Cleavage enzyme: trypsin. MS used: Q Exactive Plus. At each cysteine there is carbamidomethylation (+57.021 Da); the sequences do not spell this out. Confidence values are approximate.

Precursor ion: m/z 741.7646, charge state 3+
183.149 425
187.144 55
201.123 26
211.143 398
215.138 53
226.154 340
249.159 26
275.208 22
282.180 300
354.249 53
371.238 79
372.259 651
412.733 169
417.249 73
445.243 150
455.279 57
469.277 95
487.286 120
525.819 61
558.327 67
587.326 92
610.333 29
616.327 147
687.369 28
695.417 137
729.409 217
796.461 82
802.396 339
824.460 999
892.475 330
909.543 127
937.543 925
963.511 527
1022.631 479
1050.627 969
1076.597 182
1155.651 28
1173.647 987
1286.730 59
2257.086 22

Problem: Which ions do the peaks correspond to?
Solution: 275.208 = y(2) +KK; 372.259 = y(3) +P; 487.286 = y(4) +D; 616.327 = y(5) +E; 729.409 = y(6) +I; 892.475 = y(7) +Y; 963.511 = y(8) +A; 1076.597 = y(9) +L; 1173.647 = y(10) +P; 587.326 = y(10)^2; 1286.730 = y(11) +L; 215.138 = b(2) +TL; 371.238 = b(3) +R; 695.417 = b(6) +PLN; 824.460 = b(7) +E; 412.733 = b(7)^2; 937.543 = b(8) +L; 469.277 = b(8)^2; 1050.627 = b(9) +L; 525.819 = b(9)^2; 354.249 = y(3)-18; 187.144 = a(2); 796.461 = a(7); 909.543 = a(8); 1022.631 = a(9); 183.149 = PL-28 internal; 211.143 = PL internal; 226.154 = PK internal; 282.180 = PLA internal; 445.243 = PLAY internal; 558.327 = PLAYI internal; 687.369 = PLAYIE internal

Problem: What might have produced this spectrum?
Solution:
#1 TLRPLNELLPLAYIEDPKK, 99%

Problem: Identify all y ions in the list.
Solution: y2, y3, y4, y5, y6, y7, y8, y9, y10 and y11.

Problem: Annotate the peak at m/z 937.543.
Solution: m/z 937.543 is due to b(8), that is, the first 8 residues (TLRPLNEL), charge 1+.

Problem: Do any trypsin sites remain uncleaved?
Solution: 1 (after K18).

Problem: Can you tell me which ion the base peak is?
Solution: m/z 824.460 is due to b(7), that is, the first 7 residues (TLRPLNE), charge 1+.